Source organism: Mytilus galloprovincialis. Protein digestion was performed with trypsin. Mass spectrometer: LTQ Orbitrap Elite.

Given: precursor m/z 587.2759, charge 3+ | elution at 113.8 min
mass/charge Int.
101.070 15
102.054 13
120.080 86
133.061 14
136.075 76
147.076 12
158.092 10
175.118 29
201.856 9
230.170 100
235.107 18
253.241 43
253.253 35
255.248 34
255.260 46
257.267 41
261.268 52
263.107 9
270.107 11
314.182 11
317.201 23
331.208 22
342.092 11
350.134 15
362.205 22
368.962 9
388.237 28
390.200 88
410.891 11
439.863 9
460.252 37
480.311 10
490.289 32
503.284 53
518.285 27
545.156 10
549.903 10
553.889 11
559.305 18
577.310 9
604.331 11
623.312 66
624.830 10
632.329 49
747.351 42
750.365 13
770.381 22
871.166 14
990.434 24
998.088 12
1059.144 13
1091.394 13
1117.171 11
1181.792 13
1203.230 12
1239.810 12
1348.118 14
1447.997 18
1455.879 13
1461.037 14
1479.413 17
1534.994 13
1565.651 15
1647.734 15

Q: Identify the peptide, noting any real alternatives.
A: [TMT6plex]-C[Carbamidomethyl]IEDQDFYEGVR, probability 0.99

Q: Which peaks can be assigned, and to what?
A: 175.118: y1, 331.208: y3, 460.252: y4, 623.312: y5, 770.381: y6, 390.200: b1, 503.284: b2, 632.329: b3, 747.351: b4, 990.434: b6, 158.092: y1-NH3, 314.182: y3-NH3, 362.205: a1, 604.331: a3, 350.134: internal YEG, 101.070: imm(Q), 102.054: imm(E), 120.080: imm(F), 136.075: imm(Y), 230.170: tag ion